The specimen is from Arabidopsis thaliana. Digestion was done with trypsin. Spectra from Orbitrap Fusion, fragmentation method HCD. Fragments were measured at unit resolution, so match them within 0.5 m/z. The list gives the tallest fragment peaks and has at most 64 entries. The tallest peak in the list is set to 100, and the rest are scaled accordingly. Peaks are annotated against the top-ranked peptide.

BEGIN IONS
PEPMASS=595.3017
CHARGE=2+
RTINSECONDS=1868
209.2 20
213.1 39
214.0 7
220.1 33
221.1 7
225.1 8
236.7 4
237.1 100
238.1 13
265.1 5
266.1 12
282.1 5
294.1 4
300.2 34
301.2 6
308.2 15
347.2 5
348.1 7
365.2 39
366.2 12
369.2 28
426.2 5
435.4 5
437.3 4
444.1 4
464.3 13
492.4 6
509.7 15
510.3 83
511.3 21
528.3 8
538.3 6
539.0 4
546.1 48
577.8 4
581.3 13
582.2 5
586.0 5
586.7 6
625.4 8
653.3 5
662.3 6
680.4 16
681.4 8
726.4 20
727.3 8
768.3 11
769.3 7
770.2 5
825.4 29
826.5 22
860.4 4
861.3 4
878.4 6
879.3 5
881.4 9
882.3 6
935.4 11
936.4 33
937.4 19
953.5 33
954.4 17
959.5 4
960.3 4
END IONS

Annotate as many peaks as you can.
213.1 is y2, 300.2 is y3, 510.3 is y5, 625.4 is y6, 726.4 is y7, 825.4 is y8, 953.5 is y9, 546.1 is y10++, 237.1 is b2, 365.2 is b3, 464.3 is b4, 680.4 is b6, 282.1 is y3-H2O, 935.4 is y9-H2O, 347.2 is b3-H2O, 348.1 is b3-NH3, 662.3 is b6-H2O, 959.5 is b9-H2O, 209.2 is a2, 366.2 is b3 iso1, 511.3 is y5 iso1, 681.4 is b6 iso1, 727.3 is y7 iso1, 954.4 is y9 iso1

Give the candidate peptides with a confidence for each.
1. VHQVTDPLSHG (very strong)

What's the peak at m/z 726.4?
Identity of m/z 726.4: y7 - the last 7 residues (TDPLSHG), charge 1+.